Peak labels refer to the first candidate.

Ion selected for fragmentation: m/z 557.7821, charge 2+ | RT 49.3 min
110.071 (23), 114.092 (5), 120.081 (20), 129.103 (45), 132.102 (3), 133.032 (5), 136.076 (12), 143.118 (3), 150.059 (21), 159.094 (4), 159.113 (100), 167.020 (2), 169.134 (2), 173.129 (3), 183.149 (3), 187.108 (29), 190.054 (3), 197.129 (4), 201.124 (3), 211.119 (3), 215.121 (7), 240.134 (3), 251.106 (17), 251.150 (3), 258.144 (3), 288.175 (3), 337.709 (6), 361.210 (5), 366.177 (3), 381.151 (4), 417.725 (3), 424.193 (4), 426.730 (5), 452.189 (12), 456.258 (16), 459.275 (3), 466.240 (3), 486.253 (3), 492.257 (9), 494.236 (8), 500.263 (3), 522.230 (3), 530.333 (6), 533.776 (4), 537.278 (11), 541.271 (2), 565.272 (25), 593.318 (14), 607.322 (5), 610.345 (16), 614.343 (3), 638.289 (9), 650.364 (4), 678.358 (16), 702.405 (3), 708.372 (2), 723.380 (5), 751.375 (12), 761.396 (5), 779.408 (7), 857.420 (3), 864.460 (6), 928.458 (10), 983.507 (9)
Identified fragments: a2 (159.113), b2 (187.108), H immonium (110.071), y1 (150.059), y2 (251.106), b8 (751.375), y9 (928.458), b7 (638.289), b9 (864.460), a8 (723.380), int. GADH (381.151), y8 (857.420), b3 (258.144), int. HI (251.150), b3-H2O (240.134), int. DHI (366.177)
Candidate: SVAGADHIITM 99%
PTMs: none | Elemental formula: C47H79N13O16S | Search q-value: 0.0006 | Precursor neutral mass: 1113.550 Da | Order taken from the database: S1-V2, G4-H7

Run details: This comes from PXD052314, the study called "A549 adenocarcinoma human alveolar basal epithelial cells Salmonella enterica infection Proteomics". The study covers Escherichia coli and Homo sapiens. Conditions of this sample: strain: A549; material: cells. The peptides were not produced by a protease digestion step. Peptides were fragmented with HCD and the spectra were recorded on Orbitrap Exploris 480.